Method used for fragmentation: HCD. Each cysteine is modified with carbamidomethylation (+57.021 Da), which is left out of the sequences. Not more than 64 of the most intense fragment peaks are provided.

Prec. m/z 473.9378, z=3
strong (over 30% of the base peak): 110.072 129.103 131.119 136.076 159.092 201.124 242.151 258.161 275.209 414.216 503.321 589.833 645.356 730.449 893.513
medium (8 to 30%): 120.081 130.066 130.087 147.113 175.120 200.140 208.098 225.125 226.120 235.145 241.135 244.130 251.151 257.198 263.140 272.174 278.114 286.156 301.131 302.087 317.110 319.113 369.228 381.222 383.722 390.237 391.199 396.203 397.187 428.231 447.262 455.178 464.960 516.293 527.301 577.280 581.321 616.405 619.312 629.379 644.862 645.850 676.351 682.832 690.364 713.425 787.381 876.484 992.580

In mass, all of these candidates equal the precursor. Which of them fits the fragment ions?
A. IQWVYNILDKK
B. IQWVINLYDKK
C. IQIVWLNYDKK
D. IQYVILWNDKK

(A)
Matched b and y ions by option: 14 for A, 10 for B, 5 for C and 7 for D.

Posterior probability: 99%
Peaks accounted for: 129.103 [y1-H2O], 130.087 [y1-NH3], 136.076 [imm(Y)], 147.113 [y1], 159.092 [imm(W)], 225.125 [b2-NH3], 235.145 [internal VY-CO], 242.151 [b2], 244.130 [internal DK], 257.198 [y2-H2O], 258.161 [internal WV-CO], 263.140 [internal VY], 275.209 [y2], 278.114 [internal YN], 286.156 [internal WV], 390.237 [y3], 391.199 [internal YNI], 414.216 [internal QWV], 428.231 [b3], 447.262 [y7++], 503.321 [y4], 527.301 [b4], 577.280 [internal QWVY], 581.321 [y9-NH3++], 589.833 [y9++], 616.405 [y5], 644.862 [y10-H2O++], 645.356 [y10-NH3++], 690.364 [b5], 713.425 [y6-NH3], 730.449 [y6], 787.381 [b6-NH3], 876.484 [y7-NH3], 893.513 [y7], 992.580 [y8]